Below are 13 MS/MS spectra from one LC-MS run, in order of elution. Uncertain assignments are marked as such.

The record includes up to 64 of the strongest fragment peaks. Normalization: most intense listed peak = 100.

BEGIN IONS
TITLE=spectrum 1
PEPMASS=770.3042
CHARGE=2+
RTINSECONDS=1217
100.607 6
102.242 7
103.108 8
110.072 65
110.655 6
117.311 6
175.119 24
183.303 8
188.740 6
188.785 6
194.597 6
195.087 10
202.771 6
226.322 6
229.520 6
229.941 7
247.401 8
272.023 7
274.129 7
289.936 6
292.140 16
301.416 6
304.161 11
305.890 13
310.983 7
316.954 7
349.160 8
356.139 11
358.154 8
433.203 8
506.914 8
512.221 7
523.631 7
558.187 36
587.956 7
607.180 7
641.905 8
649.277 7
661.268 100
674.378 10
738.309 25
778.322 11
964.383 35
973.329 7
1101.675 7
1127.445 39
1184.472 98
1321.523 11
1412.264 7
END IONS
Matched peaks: y11²⁺ = 661.268, y10 = 1184.472, immonium H = 110.072, y9 = 1127.445, y8 = 964.383, p-CH4SO²⁺ = 738.309, y1 = 175.119, b3-CH4SO = 292.140, b3 = 356.139, y11 = 1321.523, y6 = 778.322, y2 = 304.161, int(HG) = 195.087, y3 = 433.203, b4-CH4SO = 349.160, y5 = 649.277, b5-CH4SO = 512.221
Candidate: M[Oxidation]AHGYGEESEEER [99%]

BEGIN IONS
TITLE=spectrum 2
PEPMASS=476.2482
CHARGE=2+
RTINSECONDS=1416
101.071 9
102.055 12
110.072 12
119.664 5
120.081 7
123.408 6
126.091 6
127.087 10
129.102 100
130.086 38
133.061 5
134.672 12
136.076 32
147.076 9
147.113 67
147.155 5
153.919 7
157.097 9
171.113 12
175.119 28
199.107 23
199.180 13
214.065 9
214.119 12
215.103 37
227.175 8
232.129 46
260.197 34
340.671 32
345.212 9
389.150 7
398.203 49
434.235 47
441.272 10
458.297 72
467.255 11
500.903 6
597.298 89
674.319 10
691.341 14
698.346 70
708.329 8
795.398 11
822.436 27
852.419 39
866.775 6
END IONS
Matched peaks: a2 = 129.102, y5 = 597.298, y6 = 698.346, y7²⁺ = 398.203, y4 = 434.235, y8 = 852.419, immonium Y = 136.076, y6-H2O²⁺ = 340.671, y1 = 175.119, int(PT) = 199.107, int(PT-CO) = 171.113, y7 = 795.398, b2 = 157.097
Candidate: VGPTYSTAR [99%]

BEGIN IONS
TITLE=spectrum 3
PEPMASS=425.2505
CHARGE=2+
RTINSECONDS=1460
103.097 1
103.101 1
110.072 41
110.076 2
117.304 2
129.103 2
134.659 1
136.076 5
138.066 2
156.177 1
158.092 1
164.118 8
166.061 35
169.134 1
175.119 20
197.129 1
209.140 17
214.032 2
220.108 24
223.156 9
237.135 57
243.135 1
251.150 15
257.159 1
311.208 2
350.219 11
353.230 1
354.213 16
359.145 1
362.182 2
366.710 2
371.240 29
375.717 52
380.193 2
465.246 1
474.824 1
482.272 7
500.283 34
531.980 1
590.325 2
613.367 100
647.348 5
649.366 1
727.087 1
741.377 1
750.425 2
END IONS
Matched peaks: y5 = 613.367, b2 = 237.135, y6²⁺ = 375.717, immonium H = 110.072, y4 = 500.283, y3 = 371.240, y1 = 175.119, a2 = 209.140, y3-NH3 = 354.213, int(HL) = 251.150, b3 = 350.219, int(HL-CO) = 223.156, y4-H2O = 482.272, int(HLE) = 380.193, y6 = 750.425, y6-H2O²⁺ = 366.710, int(HLE-H2O) = 362.182, int(PV) = 197.129, int(LE) = 243.135, y1-NH3 = 158.092, y2-NH3 = 257.159, y3-H2O = 353.230, int(PV-CO) = 169.134
Candidate: VHLEPVR [99%]

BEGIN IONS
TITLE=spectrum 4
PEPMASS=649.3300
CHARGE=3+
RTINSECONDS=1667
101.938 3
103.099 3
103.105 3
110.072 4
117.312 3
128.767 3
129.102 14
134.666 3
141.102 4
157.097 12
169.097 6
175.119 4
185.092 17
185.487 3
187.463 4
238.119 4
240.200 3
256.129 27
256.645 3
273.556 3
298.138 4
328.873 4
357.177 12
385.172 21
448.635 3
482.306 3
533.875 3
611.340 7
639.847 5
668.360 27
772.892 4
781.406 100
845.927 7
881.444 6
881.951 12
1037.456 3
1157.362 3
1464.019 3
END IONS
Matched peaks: y16²⁺ = 781.406, b3 = 256.129, y14²⁺ = 668.360, b4 = 385.172, b2 = 185.092, a2 = 157.097, a4 = 357.177, y17²⁺ = 845.927, y12²⁺ = 611.340, int(PA) = 169.097, y18²⁺ = 881.444, y13²⁺ = 639.847, b3-H2O = 238.119, int(PAE) = 298.138, y1 = 175.119, int(PA-CO) = 141.102, y16-NH3²⁺ = 772.892, y4 = 482.306
Candidate: SPAEPEGGPASEGAARPLPR [90%]

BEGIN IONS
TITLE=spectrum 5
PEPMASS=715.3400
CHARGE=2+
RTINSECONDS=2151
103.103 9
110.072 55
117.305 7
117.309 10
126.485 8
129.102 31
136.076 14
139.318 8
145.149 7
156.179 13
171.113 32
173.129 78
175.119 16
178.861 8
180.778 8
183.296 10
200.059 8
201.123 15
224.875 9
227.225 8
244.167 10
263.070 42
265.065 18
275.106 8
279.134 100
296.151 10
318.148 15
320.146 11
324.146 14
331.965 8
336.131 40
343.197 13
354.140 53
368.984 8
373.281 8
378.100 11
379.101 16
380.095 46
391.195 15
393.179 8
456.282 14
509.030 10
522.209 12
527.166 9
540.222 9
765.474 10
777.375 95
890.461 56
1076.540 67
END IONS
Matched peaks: y7 = 777.375, y9 = 1076.540, y8 = 890.461, immonium H = 110.072, b3 = 354.140, b3-H2O = 336.131, y1 = 175.119, y3 = 391.195, b4-H2O = 522.209, b4 = 540.222
Candidate: ESHWIGLTDSER [90%]

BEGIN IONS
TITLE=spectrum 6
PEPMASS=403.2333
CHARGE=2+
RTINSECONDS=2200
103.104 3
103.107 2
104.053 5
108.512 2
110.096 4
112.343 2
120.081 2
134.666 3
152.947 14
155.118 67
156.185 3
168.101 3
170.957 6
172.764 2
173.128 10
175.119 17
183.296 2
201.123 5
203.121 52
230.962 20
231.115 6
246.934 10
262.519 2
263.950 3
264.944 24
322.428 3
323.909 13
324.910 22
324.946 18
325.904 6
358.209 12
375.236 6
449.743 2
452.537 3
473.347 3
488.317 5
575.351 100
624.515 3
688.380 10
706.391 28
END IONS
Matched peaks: y5 = 575.351, a2 = 203.121, y6 = 706.391, y1 = 175.119, y3-NH3 = 358.209, y6-H2O = 688.380, int(SI-CO) = 173.128, b2 = 231.115, y3 = 375.236, immonium M = 104.053, int(SI) = 201.123, y4 = 488.317
Candidate: VMSISIR [99%]

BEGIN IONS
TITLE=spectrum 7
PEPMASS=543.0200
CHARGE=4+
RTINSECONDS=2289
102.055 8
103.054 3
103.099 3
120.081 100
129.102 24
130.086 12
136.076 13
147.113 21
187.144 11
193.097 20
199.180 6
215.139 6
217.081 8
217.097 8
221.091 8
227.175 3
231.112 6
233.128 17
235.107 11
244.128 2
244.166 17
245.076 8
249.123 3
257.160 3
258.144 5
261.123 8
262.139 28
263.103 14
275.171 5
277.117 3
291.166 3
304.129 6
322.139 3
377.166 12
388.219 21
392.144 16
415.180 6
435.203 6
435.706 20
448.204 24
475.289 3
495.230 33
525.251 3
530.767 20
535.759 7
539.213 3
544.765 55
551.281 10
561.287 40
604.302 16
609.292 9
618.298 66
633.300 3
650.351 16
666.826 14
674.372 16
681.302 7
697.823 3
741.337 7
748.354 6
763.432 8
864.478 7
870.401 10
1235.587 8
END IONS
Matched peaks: immonium F = 120.081, b11²⁺ = 618.298, b10²⁺ = 544.765, y5 = 561.287, b9²⁺ = 495.230, y2 = 262.139, y4 = 448.204, y1-H2O = 129.102, y1 = 147.113, int(PY-CO) = 233.128, y6 = 674.372, b12²⁺ = 666.826, immonium Y = 136.076, y3 = 377.166, y1-NH3 = 130.086, b11-H2O²⁺ = 609.292, int(PY) = 261.123, immonium E = 102.055, b11 = 1235.587, b10-H2O²⁺ = 535.759, int(IL-CO) = 199.180, b13²⁺ = 748.354, int(LADD) = 415.180, b5 = 525.251, int(IL) = 227.175, y2-H2O = 244.128
Candidate: SGSHRPHTEVFPYILADDK [90%]

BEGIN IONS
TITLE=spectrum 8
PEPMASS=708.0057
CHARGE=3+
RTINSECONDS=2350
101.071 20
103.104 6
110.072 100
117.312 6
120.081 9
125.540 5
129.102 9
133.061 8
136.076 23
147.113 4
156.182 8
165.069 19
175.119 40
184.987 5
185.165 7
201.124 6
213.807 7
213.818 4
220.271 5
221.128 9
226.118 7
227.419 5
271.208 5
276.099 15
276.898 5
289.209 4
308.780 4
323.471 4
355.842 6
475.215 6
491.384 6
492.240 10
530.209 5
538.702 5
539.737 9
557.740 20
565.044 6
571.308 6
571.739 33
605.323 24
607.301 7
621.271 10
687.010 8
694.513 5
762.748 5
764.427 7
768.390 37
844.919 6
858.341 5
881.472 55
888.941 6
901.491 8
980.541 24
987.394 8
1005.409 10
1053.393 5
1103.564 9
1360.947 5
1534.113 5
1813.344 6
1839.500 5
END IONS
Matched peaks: immonium H = 110.072, y7 = 881.472, y1 = 175.119, y6 = 768.390, b10²⁺ = 571.739, y5 = 605.323, y8 = 980.541, immonium Y = 136.076, immonium Q = 101.071, b2 = 276.099, b11²⁺ = 621.271, b9 = 1005.409, y4 = 492.240, immonium F = 120.081, b9-H2O = 987.394, y4-NH3 = 475.215, y14²⁺ = 844.919, b8 = 858.341
Candidate: M[Oxidation]QASHGETFHVLYLTTDR [99%]

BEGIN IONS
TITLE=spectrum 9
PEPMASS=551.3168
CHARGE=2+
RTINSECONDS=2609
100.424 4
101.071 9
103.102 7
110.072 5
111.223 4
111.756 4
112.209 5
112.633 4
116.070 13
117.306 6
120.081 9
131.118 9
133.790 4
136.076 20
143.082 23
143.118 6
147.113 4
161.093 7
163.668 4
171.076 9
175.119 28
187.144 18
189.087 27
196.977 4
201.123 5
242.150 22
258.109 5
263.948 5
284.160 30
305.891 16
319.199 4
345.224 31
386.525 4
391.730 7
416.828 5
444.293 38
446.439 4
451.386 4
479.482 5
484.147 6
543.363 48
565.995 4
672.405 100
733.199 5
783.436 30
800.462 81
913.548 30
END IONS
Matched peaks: y6 = 672.405, y7 = 800.462, y5 = 543.363, y4 = 444.293, y3 = 345.224, b3-H2O = 284.160, y8 = 913.548, y7-NH3 = 783.436, y1 = 175.119, b2 = 189.087, int(LQ) = 242.150, b2-H2O = 171.076, immonium Q = 101.071, a2 = 161.093, y7-H2O²⁺ = 391.730, int(QE) = 258.109
Candidate: STLQEVVGIR [99%]

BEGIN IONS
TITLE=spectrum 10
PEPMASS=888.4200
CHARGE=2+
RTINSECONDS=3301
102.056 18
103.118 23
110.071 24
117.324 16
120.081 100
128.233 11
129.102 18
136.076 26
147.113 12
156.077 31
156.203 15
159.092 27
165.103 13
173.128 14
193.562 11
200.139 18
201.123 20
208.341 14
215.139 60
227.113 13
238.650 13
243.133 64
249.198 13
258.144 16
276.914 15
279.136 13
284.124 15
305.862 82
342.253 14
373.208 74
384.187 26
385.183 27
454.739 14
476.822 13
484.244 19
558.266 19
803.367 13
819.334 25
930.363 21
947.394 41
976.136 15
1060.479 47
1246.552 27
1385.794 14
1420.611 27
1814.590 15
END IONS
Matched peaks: y3 = 373.208, b2 = 243.133, a2 = 215.139, y9 = 1060.479, y8 = 947.394, y10 = 1246.552, immonium W = 159.092, y12 = 1420.611, y7 = 819.334, y8-NH3 = 930.363, int(LS) = 201.123, y4-H2O = 484.244, a1 = 102.056, y1-H2O = 129.102, y2-H2O = 258.144, int(LS-CO) = 173.128, y1 = 147.113
Candidate: ELLSSWLQSDDEPEK [99%]

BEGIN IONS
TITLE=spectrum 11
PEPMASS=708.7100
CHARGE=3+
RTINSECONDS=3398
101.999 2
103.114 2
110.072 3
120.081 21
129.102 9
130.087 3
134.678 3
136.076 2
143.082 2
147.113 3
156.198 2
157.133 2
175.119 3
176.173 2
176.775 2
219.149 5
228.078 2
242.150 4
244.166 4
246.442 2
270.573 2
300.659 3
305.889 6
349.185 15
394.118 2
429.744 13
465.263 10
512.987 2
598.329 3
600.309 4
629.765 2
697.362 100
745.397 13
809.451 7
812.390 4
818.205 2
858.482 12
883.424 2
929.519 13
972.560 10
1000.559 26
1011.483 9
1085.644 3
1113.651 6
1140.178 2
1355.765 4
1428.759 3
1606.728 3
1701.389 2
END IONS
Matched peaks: y6 = 697.362, b10 = 1000.559, immonium F = 120.081, y6²⁺ = 349.185, b7 = 745.397, b9 = 929.519, b8²⁺ = 429.744, b8 = 858.482, b9²⁺ = 465.263, a10 = 972.560, y9 = 1011.483, y5 = 600.309, y7 = 812.390, int(LQ) = 242.150, b6 = 598.329, y1 = 175.119, y5²⁺ = 300.659, y8 = 883.424, int(AA) = 143.082
Candidate: RAALEGFLAALQADPPQAER [99%]

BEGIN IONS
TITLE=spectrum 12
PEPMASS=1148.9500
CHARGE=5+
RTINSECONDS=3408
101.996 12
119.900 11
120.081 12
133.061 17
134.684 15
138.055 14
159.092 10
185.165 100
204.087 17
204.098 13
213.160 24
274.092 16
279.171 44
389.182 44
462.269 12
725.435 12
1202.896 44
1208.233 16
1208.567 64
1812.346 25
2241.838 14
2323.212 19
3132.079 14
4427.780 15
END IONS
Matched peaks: none
Candidate: not identified

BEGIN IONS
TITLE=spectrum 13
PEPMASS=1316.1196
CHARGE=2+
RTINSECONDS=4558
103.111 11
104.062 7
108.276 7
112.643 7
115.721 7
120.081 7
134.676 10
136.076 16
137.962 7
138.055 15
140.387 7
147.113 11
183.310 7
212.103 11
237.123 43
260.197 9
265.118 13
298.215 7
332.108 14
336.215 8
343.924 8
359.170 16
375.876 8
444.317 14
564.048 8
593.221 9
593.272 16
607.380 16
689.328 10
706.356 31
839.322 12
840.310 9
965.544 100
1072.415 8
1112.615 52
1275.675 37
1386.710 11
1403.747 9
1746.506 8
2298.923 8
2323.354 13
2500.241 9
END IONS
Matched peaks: y8 = 965.544, y9 = 1112.615, a2 = 237.123, y10 = 1275.675, int(PNFYAL) = 706.356, immonium Y = 136.076, int(FPN) = 359.170, y5 = 607.380, int(PNFYA) = 593.272, y4 = 444.317, int(SED) = 332.108, b2 = 265.118, b7-H2O = 839.322, int(PN) = 212.103, y11-NH3 = 1386.710, y1 = 147.113, b7-NH3 = 840.310, y2 = 260.197, int(ALL) = 298.215, immonium F = 120.081
Candidate: TYSEDNFEELQYFPNFYALLK [90%]

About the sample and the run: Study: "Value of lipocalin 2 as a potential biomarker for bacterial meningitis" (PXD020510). Taxon: Homo sapiens. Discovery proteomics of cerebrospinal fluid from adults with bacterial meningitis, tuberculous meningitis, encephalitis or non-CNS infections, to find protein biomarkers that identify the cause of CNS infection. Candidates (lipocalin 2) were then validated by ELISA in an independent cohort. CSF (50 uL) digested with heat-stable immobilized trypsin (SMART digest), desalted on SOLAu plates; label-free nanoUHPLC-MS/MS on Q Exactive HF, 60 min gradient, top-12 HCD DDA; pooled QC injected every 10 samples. The sample: material: cerebrospinal fluid. The protease used was trypsin. Instrument used: Q Exactive HF.